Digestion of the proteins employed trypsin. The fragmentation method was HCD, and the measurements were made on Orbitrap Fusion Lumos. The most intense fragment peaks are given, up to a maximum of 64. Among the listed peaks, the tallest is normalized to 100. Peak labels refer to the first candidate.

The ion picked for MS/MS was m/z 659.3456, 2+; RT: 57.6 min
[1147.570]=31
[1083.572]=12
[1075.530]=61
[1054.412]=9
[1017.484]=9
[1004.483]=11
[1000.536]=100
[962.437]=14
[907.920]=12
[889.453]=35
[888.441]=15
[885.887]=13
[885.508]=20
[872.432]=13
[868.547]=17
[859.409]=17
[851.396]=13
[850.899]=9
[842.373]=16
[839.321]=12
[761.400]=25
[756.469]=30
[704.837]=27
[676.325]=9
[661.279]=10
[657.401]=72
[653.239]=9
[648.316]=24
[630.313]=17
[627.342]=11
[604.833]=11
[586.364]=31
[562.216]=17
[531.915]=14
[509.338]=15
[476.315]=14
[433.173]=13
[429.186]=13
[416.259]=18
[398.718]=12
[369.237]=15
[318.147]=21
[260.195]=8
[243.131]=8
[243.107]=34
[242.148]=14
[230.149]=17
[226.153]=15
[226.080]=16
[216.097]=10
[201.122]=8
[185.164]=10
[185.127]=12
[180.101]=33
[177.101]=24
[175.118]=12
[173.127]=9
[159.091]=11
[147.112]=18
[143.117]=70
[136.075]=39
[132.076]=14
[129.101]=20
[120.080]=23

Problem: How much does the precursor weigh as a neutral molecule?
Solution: 1316.677 Da. Working: subtract the proton mass 1.00728 from the m/z, then multiply by 2.

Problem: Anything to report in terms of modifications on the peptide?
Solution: Yes, specifically carbamidomethylation on the N-terminus and oxidation on M2.

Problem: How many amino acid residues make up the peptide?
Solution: 12 amino acid residues.

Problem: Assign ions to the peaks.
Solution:
175.118 → y1+ +R
416.259 → y4+ +VAA
586.364 → y6+ +GI
657.401 → y7+ +A
756.469 → y8+ +V
885.508 → y9+ +E
1000.536 → y10+ +D
1147.570 → y11+ +M(ox)
318.147 → b2+ +(cam)-LM(ox)
433.173 → b3+ +D
562.216 → b4+ +E
661.279 → b5+ +V
1083.572 → y11-CH4SO+
143.117 → a1+
627.342 → parent-CH4SO++
242.148 → internal AGI

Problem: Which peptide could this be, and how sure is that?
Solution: (cam)-LM(ox)DEVAGIVAAR
Match confidence: fairly confident, 85%
Also possible: something unlisted, doubtful, 15%

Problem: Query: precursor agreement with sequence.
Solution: The calculated value is m/z 659.3452, and the resulting error is +0.6 ppm.

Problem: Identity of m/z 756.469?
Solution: What appears at m/z 756.469 is y8+, namely the last 8 residues (VAGIVAAR), charge 1+.